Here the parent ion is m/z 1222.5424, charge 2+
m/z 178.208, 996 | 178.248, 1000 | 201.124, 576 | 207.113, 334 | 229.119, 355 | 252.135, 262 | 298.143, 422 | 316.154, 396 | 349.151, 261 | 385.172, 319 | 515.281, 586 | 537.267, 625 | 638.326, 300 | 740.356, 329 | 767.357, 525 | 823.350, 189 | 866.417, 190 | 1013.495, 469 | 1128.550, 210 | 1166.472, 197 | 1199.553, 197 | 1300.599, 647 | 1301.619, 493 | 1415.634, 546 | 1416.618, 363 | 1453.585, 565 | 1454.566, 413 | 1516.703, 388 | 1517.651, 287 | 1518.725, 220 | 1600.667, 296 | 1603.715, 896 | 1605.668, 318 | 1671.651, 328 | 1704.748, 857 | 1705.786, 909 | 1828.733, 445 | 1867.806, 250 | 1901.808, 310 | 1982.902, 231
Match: DISFNYTSTDTADFVETPTANI with a sodium ion in place of a proton (+21.982 Da) (unlocalised)
Confidence: probable, 90%
Next best: none close
Neutral mass: 2443.070 Da
Interpreted peaks: {"201.124": "a2", "229.119": "b2", "298.143": "b3-H2O", "316.154": "b3", "349.151": "int. SFN", "515.281": "y5", "767.357": "y7", "823.350": "b7-H2O", "866.417": "y8", "1013.495": "y9", "1199.553": "y11", "1300.599": "y12", "1415.634": "y13", "1516.703": "y14", "1603.715": "y15", "1704.748": "y16", "1828.733": "b16", "1867.806": "y17"}

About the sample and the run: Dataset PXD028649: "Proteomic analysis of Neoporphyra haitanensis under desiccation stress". The specimen is from Pyropia haitanensis. The peptides result from digestion with trypsin. MS/MS on Orbitrap Fusion Lumos, fragmentation by HCD.